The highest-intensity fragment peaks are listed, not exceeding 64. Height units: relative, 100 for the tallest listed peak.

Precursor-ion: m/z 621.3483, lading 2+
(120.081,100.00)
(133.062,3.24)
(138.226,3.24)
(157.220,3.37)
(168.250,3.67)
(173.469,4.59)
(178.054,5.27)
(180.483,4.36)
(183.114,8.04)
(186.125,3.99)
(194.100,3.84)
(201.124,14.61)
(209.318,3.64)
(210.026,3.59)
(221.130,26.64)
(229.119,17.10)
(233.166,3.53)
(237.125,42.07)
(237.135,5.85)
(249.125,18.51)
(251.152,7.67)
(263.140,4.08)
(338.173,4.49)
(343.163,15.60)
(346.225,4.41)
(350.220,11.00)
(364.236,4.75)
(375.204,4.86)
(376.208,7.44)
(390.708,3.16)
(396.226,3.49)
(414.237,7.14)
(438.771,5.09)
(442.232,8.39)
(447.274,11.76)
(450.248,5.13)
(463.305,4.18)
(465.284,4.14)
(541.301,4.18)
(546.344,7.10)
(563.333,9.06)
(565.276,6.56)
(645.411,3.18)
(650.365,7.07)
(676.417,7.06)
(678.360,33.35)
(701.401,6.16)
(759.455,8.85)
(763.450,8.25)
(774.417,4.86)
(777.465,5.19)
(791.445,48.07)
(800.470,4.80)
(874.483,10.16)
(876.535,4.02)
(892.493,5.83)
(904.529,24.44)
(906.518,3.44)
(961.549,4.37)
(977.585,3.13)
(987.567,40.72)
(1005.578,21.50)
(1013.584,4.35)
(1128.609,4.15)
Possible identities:
1) LDNVVHLLTFA	very strong
Modifications: none
Error: +0.4 ppm
Intensity explained: 76%
Cleavages seen: 9 of 10
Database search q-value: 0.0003
Protein: Small ribosomal subunit protein uS4 (rpsD, A0A2C9CID0)
Protein positions: 123-133
Order not shown by the fragments: F10-A11
Fragment ions:
ion	m/z
y2	237.125
y3	338.173
y6	701.401
y7	800.470
y9	1013.584
y10	1128.609
b2	229.119
b3	343.163
b4	442.232
b5	541.301
b6	678.360
b7	791.445
b7 2+	396.226
b8	904.529
b9	1005.578
b7-NH3	774.417
b9-H2O	987.567
a2	201.124
a4	414.237
a6	650.365
a7	763.450
a8	876.535
a9	977.585
int(TF-CO)	221.130
int(VH)	237.135
int(TF)	249.125
int(HL)	251.152
int(VHL)	350.220
int(HLL)	364.236
int(NVVH)	450.248
int(VHLL)	463.305
int(HLLT)	465.284
Imm-F	120.081

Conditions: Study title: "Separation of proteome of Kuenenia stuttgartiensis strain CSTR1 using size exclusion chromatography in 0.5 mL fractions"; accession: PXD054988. Sample source (organism): Candidatus Kuenenia stuttgartensis. The proteins had been digested by trypsin. Note that the data were acquired on Orbitrap Fusion with HCD fragmentation.